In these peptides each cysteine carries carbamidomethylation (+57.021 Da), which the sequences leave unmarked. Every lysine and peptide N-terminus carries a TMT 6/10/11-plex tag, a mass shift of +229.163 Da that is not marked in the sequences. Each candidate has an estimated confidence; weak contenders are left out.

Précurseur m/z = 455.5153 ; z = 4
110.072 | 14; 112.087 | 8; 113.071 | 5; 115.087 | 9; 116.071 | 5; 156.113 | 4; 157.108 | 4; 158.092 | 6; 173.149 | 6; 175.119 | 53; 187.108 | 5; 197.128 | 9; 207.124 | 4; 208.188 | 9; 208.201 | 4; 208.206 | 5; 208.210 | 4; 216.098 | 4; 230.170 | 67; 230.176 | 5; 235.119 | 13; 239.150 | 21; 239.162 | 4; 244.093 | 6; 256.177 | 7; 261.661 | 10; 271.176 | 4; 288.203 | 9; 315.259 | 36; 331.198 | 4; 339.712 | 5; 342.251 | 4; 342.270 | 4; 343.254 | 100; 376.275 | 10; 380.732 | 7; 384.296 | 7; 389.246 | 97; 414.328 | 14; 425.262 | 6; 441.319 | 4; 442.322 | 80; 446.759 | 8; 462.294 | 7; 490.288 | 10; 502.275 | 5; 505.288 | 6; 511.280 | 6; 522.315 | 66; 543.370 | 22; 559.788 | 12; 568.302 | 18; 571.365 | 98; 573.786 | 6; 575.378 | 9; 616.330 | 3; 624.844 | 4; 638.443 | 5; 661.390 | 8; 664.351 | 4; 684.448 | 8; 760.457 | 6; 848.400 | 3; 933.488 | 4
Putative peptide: LVELNEDVRPHIR (confidence 0.99)
Modified residues: only the fixed ones
Elemental formula: C77[13C]4H136N23[15N]O23
Mass error: +0.3 ppm
Explained intensity: 84%
Cleavages seen: 12 of 12
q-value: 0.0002
Stretches of unproven order: none
Peak annotations: 110.072 -> imm. H | 112.087 -> imm. R-NH3 | 157.108 -> y1-H2O | 158.092 -> y1-NH3 | 175.119 -> y1 | 207.124 -> PH-CO internal | 216.098 -> NE-CO internal | 230.170 -> intact tag | 235.119 -> PH internal | 244.093 -> NE internal | 256.177 -> VR internal | 261.661 -> y4²⁺ | 271.176 -> y2-NH3 | 288.203 -> y2 | 315.259 -> a1 | 331.198 -> y5-NH3²⁺ | 339.712 -> y5²⁺ | 343.254 -> b1 | 380.732 -> y6-NH3²⁺ | 389.246 -> y6²⁺ | 414.328 -> a2 | 425.262 -> y3 | 442.322 -> b2 | 446.759 -> y7²⁺ | 490.288 -> VRPH internal | 502.275 -> y8-H2O²⁺ | 505.288 -> y4-NH3 | 511.280 -> y8²⁺ | 522.315 -> y4 | 543.370 -> a3 | 559.788 -> y9-NH3²⁺ | 568.302 -> y9²⁺ | 571.365 -> b3 | 616.330 -> y10-NH3²⁺ | 624.844 -> y10²⁺ | 661.390 -> y5-NH3 | 684.448 -> b4 | 760.457 -> y6-NH3

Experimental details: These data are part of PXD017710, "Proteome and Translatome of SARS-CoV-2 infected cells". The sample material stems from Homo sapiens. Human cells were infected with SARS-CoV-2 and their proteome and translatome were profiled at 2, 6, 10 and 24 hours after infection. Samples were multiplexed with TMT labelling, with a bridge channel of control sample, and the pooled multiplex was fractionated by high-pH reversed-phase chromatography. Recorded for this sample: run type: fraction series; material: cells; fraction: 4. Proteins were proteolysed with trypsin. Mass spectrometer: Q Exactive HF. Fragmentation method: HCD.